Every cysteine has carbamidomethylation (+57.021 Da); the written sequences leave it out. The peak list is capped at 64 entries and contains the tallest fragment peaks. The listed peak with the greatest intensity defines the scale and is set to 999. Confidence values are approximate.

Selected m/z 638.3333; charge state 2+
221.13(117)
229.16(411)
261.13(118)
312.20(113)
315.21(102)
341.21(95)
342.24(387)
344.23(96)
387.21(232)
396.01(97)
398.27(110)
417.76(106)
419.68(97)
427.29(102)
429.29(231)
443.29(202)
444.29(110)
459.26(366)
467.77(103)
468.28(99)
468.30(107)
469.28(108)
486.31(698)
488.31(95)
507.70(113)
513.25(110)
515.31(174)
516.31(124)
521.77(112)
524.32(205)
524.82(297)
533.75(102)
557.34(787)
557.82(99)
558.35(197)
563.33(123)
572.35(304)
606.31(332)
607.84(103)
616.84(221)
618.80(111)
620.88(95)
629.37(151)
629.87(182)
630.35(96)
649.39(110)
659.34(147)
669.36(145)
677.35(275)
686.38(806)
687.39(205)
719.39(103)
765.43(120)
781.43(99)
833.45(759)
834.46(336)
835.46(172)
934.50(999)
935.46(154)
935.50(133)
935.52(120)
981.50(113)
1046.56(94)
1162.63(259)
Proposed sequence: IDITFEAGPQGK
Certainty: very high
Modifications: none; Calculated mass: 1274.6507 Da; Bonds covered: 8 of 11; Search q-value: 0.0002; Observed mass: 1274.652 Da; Cleavage: one end was not made by the enzyme; Stretches of unproven order: P9-K12
Peaks accounted for: 429.29: y4; 486.31: y5 +G; 557.34: y6 +A; 686.38: y7 +E; 833.45: y8 +F; 934.50: y9 +T; 467.77: y9^2; 524.32: y10^2 +I; 1162.63: y11 +D; 229.16: b2 +ID; 342.24: b3 +I; 443.29: b4 +T; 719.39: b6 +FE; 315.21: y3-NH3; 468.30: y5-H2O; 469.28: y5-NH3; 669.36: y7-NH3; 572.35: b5-H2O; 629.37: precursor-H2O^2; 687.39: y7+i; 834.46: y8+i; 935.46: y9+i

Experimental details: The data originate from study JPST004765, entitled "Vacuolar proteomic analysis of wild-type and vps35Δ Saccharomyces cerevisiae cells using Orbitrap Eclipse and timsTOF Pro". organism=Saccharomyces cerevisiae. Label-free proteomics of vacuoles isolated from wild-type and vps35Δ (retromer-deficient) Saccharomyces cerevisiae BY4741 cells harvested at stationary phase. The aim is to identify retromer cargoes that accumulate on vacuoles when retromer fails and that promote vacuolar membrane curvature linked to lipid droplet degradation. Experimental condition: strain: BY4741; material: isolated vacuoles; genotype: wild type; time: stationary phase. Digested with trypsin. Fragment tolerance: 0.5 m/z.